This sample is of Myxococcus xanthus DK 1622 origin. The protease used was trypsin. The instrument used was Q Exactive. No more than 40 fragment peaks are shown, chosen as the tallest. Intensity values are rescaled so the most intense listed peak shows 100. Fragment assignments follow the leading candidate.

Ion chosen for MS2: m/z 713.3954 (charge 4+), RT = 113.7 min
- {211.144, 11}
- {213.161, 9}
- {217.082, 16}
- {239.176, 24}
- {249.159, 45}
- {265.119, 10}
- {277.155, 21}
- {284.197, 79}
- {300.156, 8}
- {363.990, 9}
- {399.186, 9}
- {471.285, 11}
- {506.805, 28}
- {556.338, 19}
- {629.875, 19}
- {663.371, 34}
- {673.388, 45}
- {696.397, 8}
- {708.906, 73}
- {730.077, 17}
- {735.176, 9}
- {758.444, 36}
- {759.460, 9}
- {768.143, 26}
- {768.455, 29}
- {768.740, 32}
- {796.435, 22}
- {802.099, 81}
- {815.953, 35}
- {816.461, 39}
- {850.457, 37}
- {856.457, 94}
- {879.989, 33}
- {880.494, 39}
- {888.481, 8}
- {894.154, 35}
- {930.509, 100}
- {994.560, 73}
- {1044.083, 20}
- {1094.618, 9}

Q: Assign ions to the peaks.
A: 217.082 int(TD) | 249.159 int(LY-CO) | 265.119 int(YT) | 277.155 int(LY) | 284.197 b3 | 471.285 y9 2+ | 506.805 y10 2+ | 556.338 y11 2+ | 629.875 y12 2+ | 663.371 y19 3+ | 673.388 y13 2+ | 696.397 y20 3+ | 708.906 y14 2+ | 730.077 y21 3+ | 758.444 y15 2+ | 802.099 y23 3+ | 815.953 y16 2+ | 816.461 y16 2+ isotope | 856.457 y24 3+ | 879.989 y17 2+ | 880.494 y17 2+ isotope | 894.154 y25 3+ | 930.509 y18 2+ | 994.560 y19 2+ | 1044.083 y20 2+ | 1094.618 y21 2+

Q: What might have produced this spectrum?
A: GLLYTDTVKTQDVASFVAGLLGNRVGR
Probability: 99%

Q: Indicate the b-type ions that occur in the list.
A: b3.